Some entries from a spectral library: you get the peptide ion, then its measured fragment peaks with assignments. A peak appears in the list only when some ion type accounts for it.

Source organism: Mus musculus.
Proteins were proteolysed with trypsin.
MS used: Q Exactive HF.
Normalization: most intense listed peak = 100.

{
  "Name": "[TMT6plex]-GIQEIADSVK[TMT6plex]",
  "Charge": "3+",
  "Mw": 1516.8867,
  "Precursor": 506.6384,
  "masses": [157.134, 159.076, 185.129, 187.072, 203.066, 230.170, 287.192, 359.249, 372.281, 376.276, 400.276, 475.344, 500.339, 528.334, 544.365, 562.377, 629.382, 640.352, 657.377, 677.403, 730.429, 742.466, 748.440, 770.461],
  "heights": [4, 3, 4, 4, 2, 51, 15, 4, 15, 83, 43, 20, 11, 62, 3, 28, 38, 3, 100, 16, 3, 3, 11, 6],
  "label": ["int. IA-28", "int. AD-28", "int. IA", "int. AD", "int. DS", "whole tag", "b(1)", "y(1)-17", "a(2)", "y(1)", "b(2)", "y(2)", "a(3)", "b(3)", "y(3)-18", "y(3)", "a(4)", "b(4)-17", "b(4)", "y(4)", "y(5)-18", "a(5)", "y(5)", "b(5)"]
}
Certainty: 99%

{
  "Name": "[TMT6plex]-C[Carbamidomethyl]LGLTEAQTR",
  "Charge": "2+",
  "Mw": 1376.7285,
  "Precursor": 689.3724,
  "masses": [133.043, 158.093, 175.119, 183.076, 200.103, 201.087, 213.087, 230.170, 231.098, 259.140, 276.166, 362.206, 387.198, 390.201, 404.224, 458.235, 475.262, 475.290, 503.285, 560.306, 604.306, 645.395, 673.390, 705.352, 746.444, 756.428, 774.438, 818.435, 875.452, 885.470, 903.480, 974.518, 988.542, 1102.577],
  "heights": [2, 21, 40, 4, 6, 5, 8, 100, 9, 11, 7, 35, 6, 48, 5, 4, 29, 8, 16, 34, 5, 11, 31, 8, 2, 10, 17, 2, 14, 5, 27, 13, 15, 5],
  "label": ["imm. C(cam)", "y(1)-17", "y(1)", "int. EA-18", "int. AQ", "int. EA", "int. TE-18", "whole tag", "int. TE", "y(2)-17", "y(2)", "a(1)", "y(3)-17", "b(1)", "y(3)", "y(4)-17", "y(4)", "a(2)", "b(2)", "b(3)", "y(5)", "a(4)", "b(4)", "y(6)", "a(5)", "b(5)-18", "b(5)", "y(7)", "y(8)", "b(6)-18", "b(6)", "b(7)", "y(9)", "b(8)"]
}
Certainty: 99%

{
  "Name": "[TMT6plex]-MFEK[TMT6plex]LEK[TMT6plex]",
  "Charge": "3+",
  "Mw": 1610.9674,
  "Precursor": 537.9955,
  "masses": [120.081, 230.170, 333.215, 361.211, 376.275, 487.307, 488.333, 497.793, 505.318, 508.279, 552.854, 618.402, 626.389, 637.321],
  "heights": [13, 100, 7, 10, 44, 2, 2, 2, 11, 5, 4, 13, 6, 10],
  "label": ["imm. F", "whole tag", "a(1)", "b(1)", "y(1)", "y(2)-18", "y(4)(2+)", "b(4)(2+)", "y(2)", "b(2)", "y(5)(2+)", "y(3)", "y(6)(2+)", "b(3)"]
}
Certainty: 99%